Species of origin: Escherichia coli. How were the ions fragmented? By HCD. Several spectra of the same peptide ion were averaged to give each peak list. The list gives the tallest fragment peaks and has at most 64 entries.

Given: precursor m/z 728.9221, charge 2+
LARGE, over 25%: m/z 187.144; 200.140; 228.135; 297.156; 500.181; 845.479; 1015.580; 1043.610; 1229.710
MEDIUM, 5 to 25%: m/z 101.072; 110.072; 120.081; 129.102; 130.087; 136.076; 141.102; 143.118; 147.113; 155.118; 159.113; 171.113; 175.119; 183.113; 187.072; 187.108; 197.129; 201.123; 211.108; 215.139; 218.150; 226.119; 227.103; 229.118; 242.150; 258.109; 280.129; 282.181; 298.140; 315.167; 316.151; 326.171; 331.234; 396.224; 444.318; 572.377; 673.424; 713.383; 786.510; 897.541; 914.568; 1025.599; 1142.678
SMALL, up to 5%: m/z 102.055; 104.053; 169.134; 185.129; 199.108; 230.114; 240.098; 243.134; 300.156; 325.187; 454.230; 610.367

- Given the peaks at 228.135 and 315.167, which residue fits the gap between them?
  The separation is 87.032, consistent with serine (S) at residue mass 87.032.

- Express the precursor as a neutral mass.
  1455.830 Da, i.e. (m/z − 1.00728) × 2.

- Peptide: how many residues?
  13 residues long.

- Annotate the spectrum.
  Q immonium (101.072) | E immonium (102.055) | y1-H2O (129.102) | y1-NH3 (130.087) | y1 (147.113) | internal SV-CO (159.113) | internal IA (185.129) | internal SV (187.108) | internal LT-CO (187.144) | internal LT-H2O (197.129) | a2 (200.140) | y2-NH3 (201.123) | b2-NH3 (211.108) | internal LT (215.139) | y2 (218.150) | b2 (228.135) | internal VE (229.118) | internal TQ (230.114) | internal EQ-H2O (240.098) | internal QL (242.150) | internal EQ (258.109) | b3-H2O (297.156) | b3-NH3 (298.140) | b3 (315.167) | internal SVE (316.151) | y3 (331.234) | b4-H2O (396.224) | y4 (444.318) | y5 (572.377) | y6 (673.424) | y7 (786.510) | y8-NH3 (897.541) | y8 (914.568) | y9-H2O (1025.599) | y9 (1043.610) | y10 (1142.678) | y11 (1229.710)

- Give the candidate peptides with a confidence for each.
  NLSVEQLTQLIAK, probability 99%

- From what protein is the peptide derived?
  Potassium-transporting ATPase KdpC subunit (kdpC, P03961), residues 149 to 161.

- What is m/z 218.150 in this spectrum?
  The peak at m/z 218.150 belongs to y2, i.e. the last 2 residues (AK), charge 1+.